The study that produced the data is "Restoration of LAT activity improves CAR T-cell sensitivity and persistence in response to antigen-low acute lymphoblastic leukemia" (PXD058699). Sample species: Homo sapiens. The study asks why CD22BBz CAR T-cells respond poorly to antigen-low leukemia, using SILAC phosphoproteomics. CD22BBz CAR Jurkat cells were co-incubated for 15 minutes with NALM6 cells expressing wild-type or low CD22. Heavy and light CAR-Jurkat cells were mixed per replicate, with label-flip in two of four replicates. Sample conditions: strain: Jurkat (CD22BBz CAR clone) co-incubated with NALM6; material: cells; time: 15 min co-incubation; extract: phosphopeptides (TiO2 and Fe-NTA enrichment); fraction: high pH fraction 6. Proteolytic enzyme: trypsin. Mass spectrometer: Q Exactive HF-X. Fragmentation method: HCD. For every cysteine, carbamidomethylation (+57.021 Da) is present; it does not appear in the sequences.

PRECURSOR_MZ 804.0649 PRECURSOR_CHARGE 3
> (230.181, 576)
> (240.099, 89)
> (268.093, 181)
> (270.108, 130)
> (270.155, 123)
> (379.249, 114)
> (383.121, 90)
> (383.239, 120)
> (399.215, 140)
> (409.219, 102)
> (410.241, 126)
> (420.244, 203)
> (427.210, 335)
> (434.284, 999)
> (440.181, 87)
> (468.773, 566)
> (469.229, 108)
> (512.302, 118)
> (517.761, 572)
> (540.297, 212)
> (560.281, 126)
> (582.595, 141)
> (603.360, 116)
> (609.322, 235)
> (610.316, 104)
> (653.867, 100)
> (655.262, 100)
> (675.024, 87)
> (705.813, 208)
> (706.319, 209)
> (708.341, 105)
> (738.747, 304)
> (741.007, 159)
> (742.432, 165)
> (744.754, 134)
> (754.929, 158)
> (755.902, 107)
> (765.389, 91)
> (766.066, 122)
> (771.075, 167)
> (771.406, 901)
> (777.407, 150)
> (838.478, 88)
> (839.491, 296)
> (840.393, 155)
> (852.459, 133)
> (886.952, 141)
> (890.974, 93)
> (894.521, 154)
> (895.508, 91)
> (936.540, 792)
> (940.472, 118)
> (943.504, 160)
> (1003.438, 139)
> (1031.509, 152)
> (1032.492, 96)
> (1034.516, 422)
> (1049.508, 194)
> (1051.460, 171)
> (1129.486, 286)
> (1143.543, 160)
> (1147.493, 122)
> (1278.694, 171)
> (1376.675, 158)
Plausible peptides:
* FAAHIS[Phospho]PAQGSPK[Label:2H(4)]PPPAAS[Phospho]PGVR[Label:13C(6)] (0.99)
Modifications: phosphorylation on S6, a SILAC label on K13, phosphorylation on S19 and a heavy SILAC label on R23
Explained intensity: 65%
Backbone bonds with an ion: 9 of 22
Protein: Transcription factor EB (TFEB, P19484)
Organism: Homo sapiens
Matched peaks: y(4) at 434.284; y(8) at 840.393; y(9)++ at 469.229; y(10) at 1034.516; y(10)++ at 517.761; y(17)++ at 852.459; b(4) at 427.210; b(5) at 540.297; b(9) at 1003.438; b(11) at 1147.493; b(13) at 1376.675; y(8)-H3PO4 at 742.432; y(9)-H3PO4 at 839.491; y(9)-H3PO4++ at 420.244; y(10)-H3PO4 at 936.540; y(10)-H3PO4++ at 468.773; y(16)-H3PO4++ at 754.929; y(18)-H3PO4++ at 886.952; y(19)-H3PO4++ at 943.504; b(6)-H3PO4 at 609.322; b(8)-H3PO4 at 777.407; b(11)-H3PO4 at 1049.508; b(11)-H2O at 1129.486; b(13)-H3PO4 at 1278.694; a(4) at 399.215; a(5) at 512.302; prec-H3PO4+++ at 771.406; PK[Label:2H(4)] internal at 230.181